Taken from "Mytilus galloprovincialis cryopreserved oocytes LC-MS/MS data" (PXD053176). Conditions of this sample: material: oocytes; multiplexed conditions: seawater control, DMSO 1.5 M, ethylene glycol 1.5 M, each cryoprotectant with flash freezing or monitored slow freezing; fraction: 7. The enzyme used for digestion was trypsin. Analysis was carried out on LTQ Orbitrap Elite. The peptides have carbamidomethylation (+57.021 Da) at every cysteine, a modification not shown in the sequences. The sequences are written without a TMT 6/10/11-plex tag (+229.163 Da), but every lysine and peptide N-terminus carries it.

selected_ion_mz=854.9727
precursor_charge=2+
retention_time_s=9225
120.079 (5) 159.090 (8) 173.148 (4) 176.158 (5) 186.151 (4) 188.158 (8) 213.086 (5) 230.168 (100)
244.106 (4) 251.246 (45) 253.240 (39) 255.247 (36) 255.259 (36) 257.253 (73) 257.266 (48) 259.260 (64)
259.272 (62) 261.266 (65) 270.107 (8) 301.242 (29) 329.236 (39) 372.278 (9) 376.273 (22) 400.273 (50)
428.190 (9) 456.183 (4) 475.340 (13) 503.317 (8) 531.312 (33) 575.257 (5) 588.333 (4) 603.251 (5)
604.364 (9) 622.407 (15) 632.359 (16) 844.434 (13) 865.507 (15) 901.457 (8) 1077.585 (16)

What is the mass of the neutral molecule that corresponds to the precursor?
1707.931 Da, where the mass equals 2 times (m/z − 1.00728).

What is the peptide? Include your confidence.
{"VAMTPDGWFVK": "almost certain"}

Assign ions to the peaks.
376.273 (y1), 475.340 (y2), 622.407 (y3), 865.507 (y5), 1077.585 (y7), 329.236 (b1), 400.273 (b2), 531.312 (b3), 632.359 (b4), 844.434 (b6), 901.457 (b7), 301.242 (a1), 372.278 (a2), 503.317 (a3), 604.364 (a4), 270.107 (int(PDG)), 456.183 (int(PDGW)), 603.251 (int(PDGWF)), 120.079 (Imm-F), 159.090 (Imm-W), 230.168 (whole tag)